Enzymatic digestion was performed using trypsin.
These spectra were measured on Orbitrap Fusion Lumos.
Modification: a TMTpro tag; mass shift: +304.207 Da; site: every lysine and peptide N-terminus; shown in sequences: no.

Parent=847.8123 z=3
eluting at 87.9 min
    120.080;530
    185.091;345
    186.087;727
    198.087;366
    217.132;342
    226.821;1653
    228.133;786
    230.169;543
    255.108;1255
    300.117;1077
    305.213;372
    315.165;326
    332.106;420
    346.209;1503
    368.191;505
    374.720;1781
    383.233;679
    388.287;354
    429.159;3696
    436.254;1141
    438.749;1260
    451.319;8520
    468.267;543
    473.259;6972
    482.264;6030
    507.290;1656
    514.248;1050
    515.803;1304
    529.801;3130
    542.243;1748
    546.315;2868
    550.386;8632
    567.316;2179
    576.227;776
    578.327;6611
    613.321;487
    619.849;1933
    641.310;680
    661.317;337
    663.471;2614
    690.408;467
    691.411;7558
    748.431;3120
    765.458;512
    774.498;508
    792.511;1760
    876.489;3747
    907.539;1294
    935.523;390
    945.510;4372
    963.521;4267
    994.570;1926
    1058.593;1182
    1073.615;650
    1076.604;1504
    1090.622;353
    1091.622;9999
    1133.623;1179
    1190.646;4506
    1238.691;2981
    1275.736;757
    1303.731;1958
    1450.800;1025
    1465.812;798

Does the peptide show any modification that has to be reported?
Nope.

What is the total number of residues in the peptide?
19 residues long.

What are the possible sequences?
MAALGQSIGGIFPSDEIVK
Assignment confidence: 99%

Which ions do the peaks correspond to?
451.319	y1
550.386	y2
663.471	y3
792.511	y4
907.539	y5
994.570	y6
1091.622	y7
546.315	y7^2+
1238.691	y8
619.849	y8^2+
1465.812	y11
436.254	b1
507.290	b2
578.327	b3
691.411	b4
748.431	b5
876.489	b6
963.521	b7
1076.604	b8
1133.623	b9
1190.646	b10
1303.731	b11
1450.800	b12
774.498	y4-H2O
1073.615	y7-H2O
945.510	b7-H2O
1058.593	b8-H2O
935.523	a7
1275.736	a11
185.091	PS internal
186.087	GQ internal
228.133	IGG internal
300.117	PSD internal
315.165	SIGG internal
332.106	SDE internal
429.159	PSDE internal
542.243	PSDEI internal
641.310	PSDEIV internal
120.080	immonium F
305.213	cleaved tag

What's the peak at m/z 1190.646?
m/z 1190.646 corresponds to b10, i.e. the first 10 residues (MAALGQSIGG), charge 1+.

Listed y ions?
y1, y2, y3, y4, y5, y6, y7, y8 and y11.

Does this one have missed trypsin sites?
No, none.

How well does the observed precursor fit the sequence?
Error -0.7 ppm vs. calculated m/z 847.8129.